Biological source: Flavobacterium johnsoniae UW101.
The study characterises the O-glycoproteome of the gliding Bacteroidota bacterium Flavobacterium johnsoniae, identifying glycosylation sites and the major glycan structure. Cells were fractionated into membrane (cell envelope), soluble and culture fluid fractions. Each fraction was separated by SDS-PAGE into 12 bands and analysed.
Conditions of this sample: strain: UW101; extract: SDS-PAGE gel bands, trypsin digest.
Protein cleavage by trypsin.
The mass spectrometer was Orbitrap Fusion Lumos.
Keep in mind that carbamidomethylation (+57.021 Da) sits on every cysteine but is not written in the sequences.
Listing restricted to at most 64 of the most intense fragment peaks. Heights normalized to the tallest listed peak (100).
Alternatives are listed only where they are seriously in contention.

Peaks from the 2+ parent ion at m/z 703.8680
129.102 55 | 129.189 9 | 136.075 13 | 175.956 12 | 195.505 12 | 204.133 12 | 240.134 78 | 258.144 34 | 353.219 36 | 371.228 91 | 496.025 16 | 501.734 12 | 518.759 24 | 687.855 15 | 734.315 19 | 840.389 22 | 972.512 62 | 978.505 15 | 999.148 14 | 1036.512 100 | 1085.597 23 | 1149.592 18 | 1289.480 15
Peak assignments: y1-H2O (129.10); y2 (204.13); b2-H2O (240.13); b2 (258.14); b3-H2O (353.22); b3 (371.23); y9²⁺ (518.76); int(PVFM(ox)NE) (734.32); y7 (840.39); y9-CH4SO (972.51); y9 (1036.51); y10-CH4SO (1085.60); y10 (1149.59)
Assignment: EKIPVFM(ox)NEVGK
Posterior probability: 0.90
Mods: oxidation on M7; Calculated mass: 1405.7275 Da; Mass error: -4.3 ppm; Matched intensity: 81%; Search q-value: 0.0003; Organism: Flavobacterium johnsoniae; Neutral mass: 1405.721 Da